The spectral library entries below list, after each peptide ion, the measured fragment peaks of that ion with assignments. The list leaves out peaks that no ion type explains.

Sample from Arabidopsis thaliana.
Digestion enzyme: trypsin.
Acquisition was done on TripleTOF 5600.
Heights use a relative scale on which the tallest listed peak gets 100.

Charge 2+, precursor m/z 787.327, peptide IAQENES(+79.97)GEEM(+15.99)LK
185.130|14 [b2]
260.194|14 [y2]
313.184|29 [b3]
407.236|26 [y3]
442.229|22 [b4]
536.274|30 [y4]
686.254|24 [y11-H2O^2]
695.269|35 [y11^2]
722.339|29 [y6]
738.341|100 [precursor-H3PO4^2]
791.353|29 [y7-H3PO4]
889.343|43 [y7]
920.410|24 [y8-H3PO4]
1018.372|17 [y8]
1034.445|54 [y9-H3PO4]
1132.425|46 [y9]
1163.499|37 [y10-H3PO4]
1243.458|16 [y10-H2O]
1261.466|27 [y10]
1427.534|17 [b12]
How sure: high

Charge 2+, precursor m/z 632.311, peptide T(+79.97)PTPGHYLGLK
110.072|9 [Imm-H]
129.103|7 [y1-H2O]
130.088|6 [y1-NH3]
147.113|7 [y1]
279.077|8 [b2]
430.296|8 [y4]
442.759|15 [y8^2]
583.323|100 [precursor-H3PO4^2]
593.354|8 [y5]
623.305|13 [precursor-H2O^2]
730.429|8 [y6]
884.499|56 [y8]
How sure: fairly high
Next best: TPT(+79.97)PGHYLGLK (very low)

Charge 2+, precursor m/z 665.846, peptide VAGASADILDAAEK
143.118|16 [a2]
147.116|4 [y1]
171.114|17 [b2]
228.135|18 [b3]
258.147|6 [y2-H2O]
271.177|6 [a4]
274.105|9 [int. SAD]
276.156|6 [y2]
299.172|9 [b4]
347.190|7 [y3]
368.192|7 [b5-H2O]
386.205|4 [b5]
387.149|4 [int. DAAE]
418.229|22 [y4]
457.230|9 [int. DILD]
515.245|7 [y5-H2O]
533.262|22 [y5]
572.263|5 [b7]
580.798|5 [y12^2]
646.344|31 [y6]
656.840|11 [precursor-H2O^2]
685.352|4 [b8]
759.430|19 [y7]
856.432|4 [y8-H2O]
874.453|34 [y8]
945.488|45 [y9]
1032.516|100 [y10]
1103.557|11 [y11]
1160.578|93 [y12]
1231.620|13 [y13]
How sure: high